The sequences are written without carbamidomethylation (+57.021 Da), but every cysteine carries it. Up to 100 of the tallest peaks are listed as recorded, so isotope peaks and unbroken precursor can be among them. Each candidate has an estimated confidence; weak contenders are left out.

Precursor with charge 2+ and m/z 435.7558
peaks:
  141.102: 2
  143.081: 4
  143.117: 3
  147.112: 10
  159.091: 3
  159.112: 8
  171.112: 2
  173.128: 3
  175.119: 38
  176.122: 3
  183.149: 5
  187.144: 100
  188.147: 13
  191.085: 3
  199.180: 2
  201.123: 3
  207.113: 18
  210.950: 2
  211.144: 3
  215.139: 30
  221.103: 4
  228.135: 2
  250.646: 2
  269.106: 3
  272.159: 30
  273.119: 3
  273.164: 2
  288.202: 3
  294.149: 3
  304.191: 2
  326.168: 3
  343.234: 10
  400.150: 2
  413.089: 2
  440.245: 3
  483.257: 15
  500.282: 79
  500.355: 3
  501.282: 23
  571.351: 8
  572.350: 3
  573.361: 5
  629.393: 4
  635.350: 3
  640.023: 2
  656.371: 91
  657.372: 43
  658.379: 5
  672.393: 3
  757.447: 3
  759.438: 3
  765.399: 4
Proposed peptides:
  TLGVPLDR, 80%
  something else, 20%
Precursor neutral mass: 869.497 Da
Identified fragments: 175.119: y(1) +R; 500.282: y(4) +PLD; 250.646: y(4)++; 656.371: y(6) +GV; 215.139: b(2) +TL; 272.159: b(3) +G; 273.119: y(2)-NH3; 483.257: y(4)-NH3; 187.144: a(2); 143.117: int. LG-CO; 171.112: int. LG; 183.149: int. PL-CO; 211.144: int. PL; 326.168: int. PLD; 176.122: y(1) isotope; 188.147: a(2) isotope; 273.164: b(3) isotope; 501.282: y(4) isotope; 657.372: y(6) isotope; 658.379: y(6) 2nd isotope

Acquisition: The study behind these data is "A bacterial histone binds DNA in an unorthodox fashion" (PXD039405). Sample conditions: organism: Bdellovibrio bacteriovorus; material: cells; extract: whole cell extract; method: Q Exactive, HCD, 120 min gradient. Proteins were digested with trypsin. Peptide fragmentation: HCD.